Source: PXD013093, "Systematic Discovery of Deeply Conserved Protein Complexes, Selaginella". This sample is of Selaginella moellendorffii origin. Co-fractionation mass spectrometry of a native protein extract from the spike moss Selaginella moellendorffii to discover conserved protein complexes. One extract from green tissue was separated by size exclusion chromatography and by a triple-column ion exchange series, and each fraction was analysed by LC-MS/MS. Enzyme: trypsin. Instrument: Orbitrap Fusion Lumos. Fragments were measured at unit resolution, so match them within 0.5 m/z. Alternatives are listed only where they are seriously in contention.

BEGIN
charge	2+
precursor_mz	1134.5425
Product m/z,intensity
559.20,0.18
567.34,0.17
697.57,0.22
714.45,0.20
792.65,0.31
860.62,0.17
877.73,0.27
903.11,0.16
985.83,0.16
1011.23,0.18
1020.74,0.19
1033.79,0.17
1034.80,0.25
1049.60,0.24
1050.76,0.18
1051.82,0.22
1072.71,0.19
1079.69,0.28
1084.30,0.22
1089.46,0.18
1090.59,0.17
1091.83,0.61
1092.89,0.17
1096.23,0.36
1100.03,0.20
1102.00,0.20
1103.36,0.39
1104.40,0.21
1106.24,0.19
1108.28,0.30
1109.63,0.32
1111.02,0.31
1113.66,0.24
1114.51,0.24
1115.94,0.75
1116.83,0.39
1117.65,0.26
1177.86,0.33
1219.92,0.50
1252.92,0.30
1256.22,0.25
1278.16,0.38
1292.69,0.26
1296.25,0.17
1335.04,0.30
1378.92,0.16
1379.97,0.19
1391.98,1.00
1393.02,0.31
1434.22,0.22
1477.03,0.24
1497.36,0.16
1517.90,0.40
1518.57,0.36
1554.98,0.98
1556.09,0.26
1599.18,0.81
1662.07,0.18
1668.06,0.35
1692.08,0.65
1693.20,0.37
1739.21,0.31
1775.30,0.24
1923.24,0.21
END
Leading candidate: NNVAMAIYGDGAGNQGQLFEAK
Conf.: 99%
Mods: none; Calculated mass: 2267.0641 Da; Precursor error: +2.8 ppm; Share of listed intensity explained: 37%; Backbone bonds with an ion: 11 of 21; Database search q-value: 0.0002; Organism: Selaginella moellendorffii; Order not fixed by the main ion series: V3-M5, G11-A12, N14-Q15, G16-Q17, L18-K22
Identified fragments:
m/z 697.57: b_7-NH3
m/z 792.65: y_7
m/z 860.62: b_8-NH3
m/z 877.73: b_8
m/z 1020.74: y_20 2+
m/z 1034.80: y_9
m/z 1091.83: y_10
m/z 1092.89: y_10 13C
m/z 1177.86: b_12
m/z 1219.92: y_12
m/z 1335.04: y_13
m/z 1391.98: y_14
m/z 1393.02: y_14 13C
m/z 1477.03: b_15
m/z 1554.98: y_15
m/z 1556.09: y_15 13C
m/z 1662.07: b_17
m/z 1668.06: y_16
m/z 1739.21: y_17
m/z 1923.24: y_19-H2O